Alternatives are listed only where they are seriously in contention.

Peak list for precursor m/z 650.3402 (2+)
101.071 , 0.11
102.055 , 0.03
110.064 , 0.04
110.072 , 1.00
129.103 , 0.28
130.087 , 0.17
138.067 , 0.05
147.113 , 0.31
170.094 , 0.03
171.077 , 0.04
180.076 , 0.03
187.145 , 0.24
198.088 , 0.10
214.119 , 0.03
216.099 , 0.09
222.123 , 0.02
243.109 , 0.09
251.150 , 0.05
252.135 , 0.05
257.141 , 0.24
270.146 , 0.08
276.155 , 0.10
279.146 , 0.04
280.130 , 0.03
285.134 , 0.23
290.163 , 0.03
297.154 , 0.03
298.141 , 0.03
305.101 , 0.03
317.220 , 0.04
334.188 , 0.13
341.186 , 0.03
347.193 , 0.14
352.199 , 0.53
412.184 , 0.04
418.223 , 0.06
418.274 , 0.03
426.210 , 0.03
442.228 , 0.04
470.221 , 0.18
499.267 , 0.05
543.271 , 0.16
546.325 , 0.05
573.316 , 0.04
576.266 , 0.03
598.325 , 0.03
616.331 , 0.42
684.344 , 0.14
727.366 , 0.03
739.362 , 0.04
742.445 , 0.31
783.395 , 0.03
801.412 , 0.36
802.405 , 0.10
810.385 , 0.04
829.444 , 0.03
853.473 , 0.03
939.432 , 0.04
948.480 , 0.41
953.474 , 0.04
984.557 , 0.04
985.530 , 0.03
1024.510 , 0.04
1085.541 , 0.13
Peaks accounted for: 147.113 is y1+ +K; 276.155 is y2+ +E; 347.193 is y3+ +A; 418.223 is y4+ +A; 616.331 is y6+ +PT; 801.412 is y8+ +GQ; 948.480 is y9+ +F; 1085.541 is y10+ +H; 543.271 is y10++; 352.199 is b3+ +TLH; 499.267 is b4+ +F; 684.344 is b6+ +GQ; 953.474 is b9+ +PTA; 1024.510 is b10+ +A; 129.103 is y1-H2O+; 130.087 is y1-NH3+; 598.325 is y6-H2O+; 727.366 is y7-NH3+; 783.395 is y8-H2O+; 334.188 is b3-H2O+; 187.145 is a2+; 251.150 is internal LH; 252.135 is internal PTA-H2O; 257.141 is internal HF-CO; 270.146 is internal PTA; 285.134 is internal HF; 101.071 is immonium Q; 102.055 is immonium E; 110.072 is immonium H
Proposed peptide: TLHFGQPTAAEK
Est. probability: 99%
Molecular formula: C58H90N16O18
Calculated monoisotopic mass: 1298.6619 Da
Precursor mass error: +3.0 ppm
Matched intensity: 75%
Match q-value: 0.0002
Protein: Probable Xaa-Pro aminopeptidase P (SMACR_08089, A0A8S8ZKU6)
Position in protein: 497-508
Measured neutral mass: 1298.666 Da

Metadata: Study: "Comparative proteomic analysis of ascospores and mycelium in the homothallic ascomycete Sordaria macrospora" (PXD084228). The sample under study is from Sordaria macrospora. Enzyme: trypsin. Instrument = Q Exactive HF; fragmentation = HCD.